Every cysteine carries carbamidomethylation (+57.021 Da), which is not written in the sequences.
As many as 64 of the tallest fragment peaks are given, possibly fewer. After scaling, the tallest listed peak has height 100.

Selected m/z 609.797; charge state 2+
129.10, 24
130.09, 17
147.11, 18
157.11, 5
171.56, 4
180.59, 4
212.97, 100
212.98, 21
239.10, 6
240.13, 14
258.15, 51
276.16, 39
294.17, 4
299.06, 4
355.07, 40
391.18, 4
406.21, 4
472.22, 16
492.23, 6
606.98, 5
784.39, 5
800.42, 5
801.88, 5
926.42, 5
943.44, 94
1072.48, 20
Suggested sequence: RHQGTFTDEK
How sure: 99%
Modified residues: none
Formula: C51H79N17O18
Intensity explained: 57%
Bonds covered: 5 of 9
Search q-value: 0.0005
From protein: SWI/SNF complex subunit SMARCC1 (SMARCC1, Q92922)
Location: 190-199
Peaks accounted for:
147.11 y1
276.16 y2
391.18 y3
492.23 y4
294.17 b2
943.44 b8
472.22 b8++
1072.48 b9
129.10 y1-H2O
130.09 y1-NH3
258.15 y2-H2O
926.42 b8-NH3

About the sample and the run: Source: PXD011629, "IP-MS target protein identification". The sample: material: SDS-PAGE gel band of immunoprecipitate; treatment: immunoprecipitation with monoclonal antibody; extract: antibody pull-down, in-gel digest. Cleavage enzyme: trypsin. Spectra were acquired by HCD fragmentation.